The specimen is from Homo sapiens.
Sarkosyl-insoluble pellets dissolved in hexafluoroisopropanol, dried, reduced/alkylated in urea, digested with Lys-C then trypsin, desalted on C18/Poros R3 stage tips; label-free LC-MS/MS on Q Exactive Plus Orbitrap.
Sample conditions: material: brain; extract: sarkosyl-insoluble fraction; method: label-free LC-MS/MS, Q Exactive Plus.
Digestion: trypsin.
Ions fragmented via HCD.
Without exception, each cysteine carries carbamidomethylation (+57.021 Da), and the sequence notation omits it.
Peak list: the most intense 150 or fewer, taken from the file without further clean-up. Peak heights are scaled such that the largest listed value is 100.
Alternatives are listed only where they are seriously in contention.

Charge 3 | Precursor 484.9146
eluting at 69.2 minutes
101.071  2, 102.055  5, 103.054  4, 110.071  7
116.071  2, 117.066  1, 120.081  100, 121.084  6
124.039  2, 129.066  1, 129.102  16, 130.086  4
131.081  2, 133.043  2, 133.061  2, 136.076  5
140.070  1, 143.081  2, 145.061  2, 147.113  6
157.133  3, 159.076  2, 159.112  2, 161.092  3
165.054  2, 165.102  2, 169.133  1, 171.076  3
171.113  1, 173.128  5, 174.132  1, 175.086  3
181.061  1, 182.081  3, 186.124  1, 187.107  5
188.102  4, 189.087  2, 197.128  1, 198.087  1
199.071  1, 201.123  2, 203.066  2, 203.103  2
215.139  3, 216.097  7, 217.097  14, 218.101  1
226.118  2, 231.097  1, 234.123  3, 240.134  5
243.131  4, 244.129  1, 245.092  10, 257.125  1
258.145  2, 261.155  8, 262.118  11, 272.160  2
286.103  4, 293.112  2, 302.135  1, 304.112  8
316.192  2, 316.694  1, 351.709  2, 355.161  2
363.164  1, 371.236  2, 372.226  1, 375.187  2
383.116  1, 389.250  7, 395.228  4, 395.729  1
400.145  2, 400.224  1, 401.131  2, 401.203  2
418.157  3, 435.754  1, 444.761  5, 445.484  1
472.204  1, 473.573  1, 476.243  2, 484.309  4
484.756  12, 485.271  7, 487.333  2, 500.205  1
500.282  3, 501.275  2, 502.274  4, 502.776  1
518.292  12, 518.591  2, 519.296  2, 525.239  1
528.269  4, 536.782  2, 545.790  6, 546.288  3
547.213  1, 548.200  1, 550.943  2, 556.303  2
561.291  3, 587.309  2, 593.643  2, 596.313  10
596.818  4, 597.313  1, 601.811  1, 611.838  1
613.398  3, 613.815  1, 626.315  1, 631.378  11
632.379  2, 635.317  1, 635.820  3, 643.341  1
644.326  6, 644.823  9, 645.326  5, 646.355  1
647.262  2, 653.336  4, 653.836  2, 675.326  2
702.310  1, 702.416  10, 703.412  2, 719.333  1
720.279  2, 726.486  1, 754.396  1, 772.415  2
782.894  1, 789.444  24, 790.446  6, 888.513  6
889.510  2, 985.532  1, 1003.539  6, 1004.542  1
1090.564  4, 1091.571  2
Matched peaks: y1 at 147.113, y2 at 261.155, y2²⁺ at 131.081, y3 at 389.250, y4 at 518.292, y5 at 631.378, y5²⁺ at 316.192, y6 at 702.416, y6²⁺ at 351.709, y7 at 789.444, y7²⁺ at 395.228, y8 at 888.513, y8²⁺ at 444.761, y9 at 1003.539, y9²⁺ at 502.274, y10 at 1090.564, y10²⁺ at 545.790, y11²⁺ at 596.313, y12²⁺ at 653.336, b2 at 262.118, b3 at 363.164, y1-H2O at 129.102, y1-NH3 at 130.086, y2-NH3 at 244.129, y3-NH3 at 372.226, y4-H2O at 500.282, y7-NH3 at 772.415, y8-H2O²⁺ at 435.754, y9-H2O at 985.532, y10-H2O²⁺ at 536.782, y11-H2O²⁺ at 587.309, y12-H2O²⁺ at 644.326, b2-NH3 at 245.092, b5-H2O at 547.213, b5-NH3 at 548.200, b6-NH3 at 647.262, a2 at 234.123, internal SA at 159.076, internal VS-CO at 159.112, internal TS-CO at 161.092, internal TS-H2O at 171.076, internal VS at 187.107, internal NT-CO at 188.102, internal TS at 189.087, internal NT-H2O at 198.087, internal SD at 203.066, internal NT at 216.097, internal EK-H2O at 240.134, internal EK at 258.145, internal SAI at 272.160, internal TSD-H2O at 286.103, internal SDV at 302.135, internal TSD at 304.112, internal SAIE at 401.203, internal NTSD at 418.157, internal IEKN at 485.271, imm. E at 102.055, imm. F at 120.081, imm. F iso1 at 121.084, y5²⁺ iso1 at 316.694, y7²⁺ iso1 at 395.729, y9²⁺ iso1 at 502.776, y4 iso1 at 519.296, y10²⁺ iso1 at 546.288, y11²⁺ iso1 at 596.818, y5 iso1 at 632.379, y12²⁺ iso1 at 653.836, y7 iso1 at 790.446, y8 iso1 at 889.510, y9 iso1 at 1004.542, y10 iso1 at 1091.571
Suggested sequence: FNTSDVSAIEKNK
Confidence: 99%
PTMs: none; Calculated monoisotopic mass: 1451.7256 Da; Precursor error: -2.5 ppm; Matched intensity: 68%; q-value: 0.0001